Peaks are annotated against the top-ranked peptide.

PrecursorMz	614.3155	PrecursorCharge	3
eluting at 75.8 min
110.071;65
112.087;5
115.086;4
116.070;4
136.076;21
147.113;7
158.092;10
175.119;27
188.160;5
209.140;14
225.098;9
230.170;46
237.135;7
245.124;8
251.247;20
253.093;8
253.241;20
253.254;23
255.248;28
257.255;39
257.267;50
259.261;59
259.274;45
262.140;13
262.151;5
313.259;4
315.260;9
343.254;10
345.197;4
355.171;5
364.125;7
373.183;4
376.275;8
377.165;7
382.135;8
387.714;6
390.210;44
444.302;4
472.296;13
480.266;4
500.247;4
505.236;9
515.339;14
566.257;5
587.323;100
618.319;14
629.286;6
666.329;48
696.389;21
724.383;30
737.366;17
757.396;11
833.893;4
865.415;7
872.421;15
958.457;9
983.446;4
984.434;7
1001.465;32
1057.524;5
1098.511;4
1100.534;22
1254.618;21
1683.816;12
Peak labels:
m/z 175.119: y(1) +R
m/z 262.151: y(2) +S
m/z 390.210: y(3) +Q
m/z 505.236: y(4) +D
m/z 618.319: y(5) +L
m/z 387.714: y(6)^2+ +R
m/z 1254.618: y(10)
m/z 343.254: b(1) +[TMT6plex]-L
m/z 472.296: b(2) +E
m/z 587.323: b(3) +D
m/z 724.383: b(4) +H
m/z 158.092: y(1)-17
m/z 245.124: y(2)-17
m/z 373.183: y(3)-17
m/z 757.396: y(6)-17
m/z 872.421: y(7)-17
m/z 1001.465: y(8)-17
m/z 1100.534: y(9)-17
m/z 315.260: a(1)
m/z 444.302: a(2)
m/z 696.389: a(4)
m/z 209.140: int HV-28
m/z 225.098: int DH-28
m/z 237.135: int HV
m/z 253.093: int DH
m/z 364.125: int EDH-18
m/z 382.135: int EDH
m/z 500.247: int VEDR
m/z 110.071: imm(H)
m/z 112.087: imm(R-17)
m/z 230.170: tag ion
Peptide matches:
#1 [TMT6plex]-LEDHVEDRLDQSR - 0.75

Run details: This one is from Mytilus galloprovincialis. The sample: material: oocytes; multiplexed conditions: seawater control, DMSO 1.5 M, ethylene glycol 1.5 M, each cryoprotectant with flash freezing or monitored slow freezing; fraction: 1. Cleavage enzyme: trypsin. Source instrument: LTQ Orbitrap Elite.